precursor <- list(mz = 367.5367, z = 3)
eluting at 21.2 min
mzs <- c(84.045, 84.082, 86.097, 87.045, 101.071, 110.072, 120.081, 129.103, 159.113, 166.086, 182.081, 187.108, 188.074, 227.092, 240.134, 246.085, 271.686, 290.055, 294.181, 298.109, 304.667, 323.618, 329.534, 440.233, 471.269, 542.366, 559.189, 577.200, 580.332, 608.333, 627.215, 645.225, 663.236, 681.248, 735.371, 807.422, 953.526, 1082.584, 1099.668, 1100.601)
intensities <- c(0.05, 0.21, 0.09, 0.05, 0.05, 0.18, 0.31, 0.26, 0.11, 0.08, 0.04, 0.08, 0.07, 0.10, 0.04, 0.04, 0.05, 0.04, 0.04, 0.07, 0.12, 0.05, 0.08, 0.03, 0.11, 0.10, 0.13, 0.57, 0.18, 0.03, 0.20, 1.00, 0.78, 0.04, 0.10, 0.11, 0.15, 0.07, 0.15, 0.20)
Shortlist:
1. NRISHAQKF - 99%
Formula: C48H77N17O13
Error: -0.4 ppm
Backbone bonds with an ion: 4 of 8
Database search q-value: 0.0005
Stretches of unproven order: N1-S4, A6-Q7
Annotated peaks: 84.045 Q-NH3 immonium, 84.082 K-NH3 immonium, 86.097 L/I immonium, 101.071 Q immonium, 110.072 H immonium, 120.081 F immonium, 166.086 y1, 294.181 y2, 304.667 b5++, 471.269 b4, 807.422 b7, 1100.601 precursor

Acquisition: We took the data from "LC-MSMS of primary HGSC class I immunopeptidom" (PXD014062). The biological source of the sample is Homo sapiens. Sample conditions: material: ovarian tumor tissue; clinical group: high-grade serous ovarian carcinoma; extract: MHC class I immunoprecipitated peptides (W6/32). These peptides were analyzed without prior protease digestion. The measurements were made on Q Exactive HF.